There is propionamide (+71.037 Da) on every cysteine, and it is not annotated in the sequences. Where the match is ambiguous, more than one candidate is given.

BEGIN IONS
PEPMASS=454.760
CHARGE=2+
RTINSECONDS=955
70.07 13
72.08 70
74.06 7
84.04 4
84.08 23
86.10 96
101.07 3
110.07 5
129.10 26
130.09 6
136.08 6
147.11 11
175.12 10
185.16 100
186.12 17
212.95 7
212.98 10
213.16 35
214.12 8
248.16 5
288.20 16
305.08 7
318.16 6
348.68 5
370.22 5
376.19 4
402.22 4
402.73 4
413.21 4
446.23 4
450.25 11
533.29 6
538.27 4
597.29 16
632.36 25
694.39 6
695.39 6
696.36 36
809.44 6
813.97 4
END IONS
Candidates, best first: {"VIVM(ox)TTTK": "99%"}
Monoisotopic mass: 907.5049 Da
Explained intensity: 75%
Cleavages seen: 6 of 7
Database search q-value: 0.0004
From protein: Isoleucine--tRNA ligase, mitochondrial (IARS2, G3MWG4)
Protein positions: 977-984
Residues the ladder does not order: none
Marked peaks:
- 72.08: immonium V
- 74.06: immonium T
- 84.08: immonium K-17
- 86.10: immonium L/I
- 129.10: y1-18
- 130.09: y1-17
- 147.11: y1
- 185.16: a2
- 213.16: b2
- 248.16: y2
- 348.68: y6(2+)
- 450.25: y4
- 533.29: y5-64
- 597.29: y5
- 632.36: y6-64
- 696.36: y6
- 809.44: y7

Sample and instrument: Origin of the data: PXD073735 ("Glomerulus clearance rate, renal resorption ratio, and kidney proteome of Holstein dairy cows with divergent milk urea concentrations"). Sample source (organism): Bos taurus. Recorded for this sample: strain: German Holstein; material: kidney cortex and medulla; medium: total mixed ration, 15% crude protein. The enzyme used for digestion was trypsin. MS instrument: Q Exactive HF.